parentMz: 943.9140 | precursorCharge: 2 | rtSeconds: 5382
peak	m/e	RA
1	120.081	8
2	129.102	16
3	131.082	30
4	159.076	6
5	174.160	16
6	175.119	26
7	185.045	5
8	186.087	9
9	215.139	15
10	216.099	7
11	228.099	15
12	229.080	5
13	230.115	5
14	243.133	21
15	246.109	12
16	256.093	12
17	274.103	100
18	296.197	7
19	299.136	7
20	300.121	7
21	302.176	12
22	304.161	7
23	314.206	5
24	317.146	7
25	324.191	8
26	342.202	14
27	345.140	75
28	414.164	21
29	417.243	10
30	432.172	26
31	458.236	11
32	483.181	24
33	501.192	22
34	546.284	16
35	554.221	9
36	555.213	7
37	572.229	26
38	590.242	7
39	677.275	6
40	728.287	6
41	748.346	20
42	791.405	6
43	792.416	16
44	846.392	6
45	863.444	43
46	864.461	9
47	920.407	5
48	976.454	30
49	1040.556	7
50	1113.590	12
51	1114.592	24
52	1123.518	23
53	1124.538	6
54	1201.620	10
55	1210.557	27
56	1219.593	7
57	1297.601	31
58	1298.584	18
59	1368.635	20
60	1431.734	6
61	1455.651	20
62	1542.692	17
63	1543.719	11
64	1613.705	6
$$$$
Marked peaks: {"immonium F": 120.081, "a1": 131.082, "b1": 159.076, "y1": 175.119, "int EL-CO": 215.139, "int EL": 243.133, "a2": 246.109, "b2-H2O": 256.093, "b2": 274.103, "y2": 304.161, "a3": 317.146, "b3": 345.140, "b4-H2O": 414.164, "y3": 417.243, "b4": 432.172, "b5-H2O": 501.192, "y4": 546.284, "b6-H2O": 572.229, "b6": 590.242, "b7": 677.275, "y6": 748.346, "y8": 976.454, "y9": 1123.518, "y10": 1210.557, "y11": 1297.601, "y12": 1368.635, "y13": 1455.651, "y14": 1542.692}
Potential peptides:
* (+57.02)-TDASSASSFLDSDELER (confidence 0.85)
Modified residues: carbamidomethylation on the N-terminus
Monoisotopic mass: 1885.8177 Da
Share of listed intensity explained: 62%
Species: Homo sapiens
Observed mass: 1885.813 Da
Order not shown by the fragments: L10-D11, S12-D13

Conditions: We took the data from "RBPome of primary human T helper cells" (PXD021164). The specimen is from Homo sapiens. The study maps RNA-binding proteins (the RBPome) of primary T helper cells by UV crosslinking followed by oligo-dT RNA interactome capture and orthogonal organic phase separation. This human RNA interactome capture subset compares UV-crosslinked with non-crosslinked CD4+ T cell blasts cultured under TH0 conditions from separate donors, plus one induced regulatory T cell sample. The sample: material: CD4+ T helper cells (TH0 culture); treatment: UV crosslinking; extract: oligo-dT RNA interactome capture eluate, RNase treated. The peptides result from digestion with trypsin. The instrument was Q Exactive HF, and the fragmentation method was HCD.